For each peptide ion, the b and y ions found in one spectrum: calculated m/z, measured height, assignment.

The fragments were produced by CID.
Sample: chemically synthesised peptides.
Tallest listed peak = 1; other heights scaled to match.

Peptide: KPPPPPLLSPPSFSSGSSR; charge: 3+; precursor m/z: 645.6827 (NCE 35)
210.63 0.001 b4^2; 226.15 0.020 b2; 247.12 0.008 y5^2
259.16 0.004 b5^2; 262.15 0.004 y2; 307.69 0.002 b6^2
323.21 0.004 b3; 349.18 0.005 y3; 364.17 0.009 y7^2
364.23 0.009 b7^2; 406.20 0.028 y4; 420.26 0.008 b4
420.77 0.039 b8^2; 456.21 0.025 y9^2; 464.29 0.080 b9^2
493.24 0.028 y5; 504.74 1.000 y10^2; 512.81 0.065 b10^2
517.31 0.029 b5; 548.26 0.177 y11^2; 561.34 0.024 b11^2
580.27 0.047 y6; 604.80 0.044 y12^2; 604.86 0.044 b12^2
614.37 0.048 b6; 678.39 0.031 b13^2; 721.91 0.014 b14^2
727.34 0.054 y7; 727.45 0.054 b7; 758.39 0.015 y15^2
765.42 0.014 b15^2; 793.93 0.014 b16^2; 806.92 0.016 y16^2
814.37 0.028 y8; 837.45 0.021 b17^2; 840.53 0.120 b8
855.45 0.107 y17^2; 903.97 0.031 y18^2; 911.42 0.126 y9
927.57 0.374 b9; 1008.47 0.110 y10; 1024.62 0.001 b10
1095.51 0.025 y11; 1121.67 0.001 b11; 1208.59 0.003 y12
1208.70 0.003 b12; 1355.77 0.001 b13; 1442.80 0.001 b14

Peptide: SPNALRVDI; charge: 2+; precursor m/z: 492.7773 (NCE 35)
185.09 0.167 b2; 247.13 0.176 y2; 299.14 0.093 b3
308.19 0.011 y5^2; 320.18 0.056 b6^2; 343.71 0.028 y6^2
346.20 0.071 y3; 370.17 0.389 b4; 400.73 0.186 y7^2
427.23 0.892 b8^2; 449.26 0.884 y8^2; 502.30 0.401 y4
615.38 1.000 y5; 639.36 0.211 b6; 686.42 0.470 y6
738.43 0.291 b7; 800.46 0.493 y7; 853.45 0.205 b8
897.52 0.012 y8

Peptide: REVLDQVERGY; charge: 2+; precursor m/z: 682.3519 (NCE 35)
239.10 0.018 y2; 286.15 0.024 b2; 307.17 0.001 b5^2
312.16 0.006 y5^2; 371.20 0.003 b6^2; 385.22 0.020 b3
395.20 0.144 y3; 420.73 0.003 b7^2; 485.25 0.005 b8^2
490.25 0.004 y8^2; 498.30 0.063 b4; 524.25 0.035 y4
539.78 0.003 y9^2; 563.30 0.255 b9^2; 591.81 0.119 b10^2
604.30 0.001 y10^2; 613.33 1.000 b5; 623.31 0.026 y5
741.39 0.082 b6; 751.37 0.712 y6; 840.46 0.088 b7
866.40 0.050 y7; 969.50 0.181 b8; 979.48 0.034 y8
1078.55 0.066 y9; 1182.62 0.004 b10; 1207.60 0.057 y10